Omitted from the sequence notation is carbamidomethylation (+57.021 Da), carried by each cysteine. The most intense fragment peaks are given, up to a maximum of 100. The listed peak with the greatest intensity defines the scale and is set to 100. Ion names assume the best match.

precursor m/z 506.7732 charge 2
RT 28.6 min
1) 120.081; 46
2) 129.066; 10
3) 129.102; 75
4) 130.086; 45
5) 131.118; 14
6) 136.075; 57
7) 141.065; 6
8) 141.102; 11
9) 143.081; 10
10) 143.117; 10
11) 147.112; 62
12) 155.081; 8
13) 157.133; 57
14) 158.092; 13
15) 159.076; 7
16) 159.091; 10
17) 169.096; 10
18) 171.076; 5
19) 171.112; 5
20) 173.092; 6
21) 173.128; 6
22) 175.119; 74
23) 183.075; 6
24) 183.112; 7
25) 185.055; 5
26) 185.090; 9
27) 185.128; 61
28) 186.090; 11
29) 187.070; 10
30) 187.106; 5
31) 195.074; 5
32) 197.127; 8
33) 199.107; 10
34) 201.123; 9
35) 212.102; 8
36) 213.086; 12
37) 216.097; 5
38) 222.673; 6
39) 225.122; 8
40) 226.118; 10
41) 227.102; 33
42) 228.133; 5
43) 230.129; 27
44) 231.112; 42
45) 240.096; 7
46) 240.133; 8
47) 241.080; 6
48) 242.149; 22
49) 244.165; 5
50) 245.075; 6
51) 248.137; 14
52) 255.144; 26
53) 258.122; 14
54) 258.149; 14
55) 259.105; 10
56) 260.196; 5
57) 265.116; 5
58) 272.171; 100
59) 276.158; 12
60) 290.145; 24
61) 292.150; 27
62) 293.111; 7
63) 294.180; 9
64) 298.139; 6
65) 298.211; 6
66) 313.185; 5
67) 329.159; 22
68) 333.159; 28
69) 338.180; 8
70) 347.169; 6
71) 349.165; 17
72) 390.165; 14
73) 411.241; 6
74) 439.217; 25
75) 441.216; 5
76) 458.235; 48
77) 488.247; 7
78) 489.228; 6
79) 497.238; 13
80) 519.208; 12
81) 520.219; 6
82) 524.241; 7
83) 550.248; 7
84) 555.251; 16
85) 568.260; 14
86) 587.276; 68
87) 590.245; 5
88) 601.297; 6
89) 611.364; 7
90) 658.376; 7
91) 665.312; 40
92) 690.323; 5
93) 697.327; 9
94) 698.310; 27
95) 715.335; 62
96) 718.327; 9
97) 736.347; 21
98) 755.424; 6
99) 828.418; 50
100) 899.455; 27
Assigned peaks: 175.12 y1 +R, 272.17 y2 +P, 458.24 y4 +GE, 587.28 y5 +E, 715.34 y6 +Q, 828.42 y7 +L, 899.46 y8 +A, 185.13 b2 +LA, 298.21 b3 +L, 158.09 y1-NH3, 255.14 y2-NH3, 697.33 y6-H2O, 698.31 y6-NH3, 349.17 y6-H2O++, 157.13 a2, 313.19 internal ALQ
Plausible peptides:
#1 LALQEGEPR (99%)
Molecular formula: C43H73N13O15; Calculated mass: 1011.5349 Da; Mass error: -3.0 ppm; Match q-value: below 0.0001; Source protein: Dynein, axonemal, heavy chain 10 (Dnah10, D3YYQ8); Protein positions: 2856-2864; Organism: Mus musculus; Precursor neutral mass: 1011.532 Da; Residues whose order the peaks leave open: G6-E7

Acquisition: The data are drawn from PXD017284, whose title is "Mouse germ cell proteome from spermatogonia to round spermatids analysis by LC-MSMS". The sample was obtained from Mus musculus. Experimental condition: material: male germ cells; time: round spermatids; fraction: fraction 1. Cleavage enzyme: trypsin. Spectra were acquired by HCD fragmentation; the instrument was Q Exactive HF.